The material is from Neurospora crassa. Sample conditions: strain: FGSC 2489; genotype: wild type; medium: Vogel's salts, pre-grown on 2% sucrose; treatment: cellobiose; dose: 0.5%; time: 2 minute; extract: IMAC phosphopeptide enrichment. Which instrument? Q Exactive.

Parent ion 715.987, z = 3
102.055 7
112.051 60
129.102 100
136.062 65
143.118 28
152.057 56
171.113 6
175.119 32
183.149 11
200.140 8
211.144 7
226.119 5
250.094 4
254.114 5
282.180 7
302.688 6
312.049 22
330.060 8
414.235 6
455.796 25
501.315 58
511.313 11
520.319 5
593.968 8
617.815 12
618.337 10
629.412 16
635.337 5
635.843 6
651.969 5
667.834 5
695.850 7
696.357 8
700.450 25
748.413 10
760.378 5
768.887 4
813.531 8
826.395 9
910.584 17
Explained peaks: 175.119 is y1; 501.315 is y4; 629.412 is y5; 700.450 is y6; 813.531 is y7; 910.584 is y8; 455.796 is y8++; 520.319 is y9++; 171.113 is b2; 414.235 is b4; 511.313 is y9-H2O++; 282.180 is b3-NH3; 143.118 is a2; 102.055 is imm. E
Match: AVKDES[Phospho]S[Phospho]DDEPLAKPTKR, almost certain
Theoretical neutral mass: 2144.9392 Da
Bonds covered: 9 of 17
Neutral mass: 2144.939 Da